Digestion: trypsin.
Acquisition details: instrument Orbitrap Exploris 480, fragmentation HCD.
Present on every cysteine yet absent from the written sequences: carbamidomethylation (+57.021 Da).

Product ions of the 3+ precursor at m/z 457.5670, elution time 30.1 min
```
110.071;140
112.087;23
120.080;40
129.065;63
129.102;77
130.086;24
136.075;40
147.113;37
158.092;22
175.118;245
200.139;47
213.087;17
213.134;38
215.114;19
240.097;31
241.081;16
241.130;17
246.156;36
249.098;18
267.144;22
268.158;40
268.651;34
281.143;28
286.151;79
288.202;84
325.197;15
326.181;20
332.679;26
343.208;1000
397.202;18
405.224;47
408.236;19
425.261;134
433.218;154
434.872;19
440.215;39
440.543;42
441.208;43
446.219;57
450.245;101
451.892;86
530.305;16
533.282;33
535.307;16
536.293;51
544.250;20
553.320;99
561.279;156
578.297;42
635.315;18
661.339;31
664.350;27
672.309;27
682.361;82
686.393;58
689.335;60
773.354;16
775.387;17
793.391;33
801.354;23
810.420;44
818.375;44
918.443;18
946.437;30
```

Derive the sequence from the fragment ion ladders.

The uncharged mass of the precursor at m/z 457.5670 (3+) is 1369.679 Da.

Take water plus a proton (19.018) as the start and read the y series from the C-terminus:
y1 175.118: +156.100 = R
y2 288.202: +113.084 = L/I
y3 425.261: +137.059 = H
y4 553.320: +128.059 = Q
y5 682.361: +129.041 = E
y6 810.420: +128.059 = Q
Remainder from the last y ion to MH+: 560.27 = a gap of unknown composition

b ladder, read from the N-terminal end, beginning with a proton (1.007):
b2 286.151: +285.144 = maybe E + R, or V + W; order not shown
b3 433.218: +147.067 = F
b4 561.279: +128.061 = Q
b5 689.335: +128.056 = Q
b6 818.375: +129.040 = E
b7 946.437: +128.062 = Q
Delta (MH+ - H2O - last b): 406.24 = a gap of unknown composition

Combined: <gap 285.144>FQQEQHLR. These steps give only the mass of each gap. I and L are not distinguished.

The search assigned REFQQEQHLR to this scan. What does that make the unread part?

RE accounts for the 285.144 gap (calc. 285.144).
The peptide's calculated mass is 1369.685 Da.

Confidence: 0.99
Assigned peaks:
mz,ion
175.118,y1
561.279,b4
433.218,b3
110.071,imm(H)
425.261,y3
553.320,y4
451.892,p-17^3
288.202,y2
682.361,y5
286.151,b2
689.335,b5
536.293,y4-17
405.224,a3
818.375,b6
810.420,y6
120.080,imm(F)
213.134,y3^2
268.651,y4-17^2
793.391,y6-17
533.282,a4
661.339,a5
946.437,b7
281.143,b4^2
672.309,b5-17
664.350,y5-18
332.679,y5-18^2
112.087,imm(R-17)
801.354,b6-17
158.092,y1-17
544.250,b4-17
408.236,y3-17
918.443,a7
397.202,y6-17^2
535.307,y4-18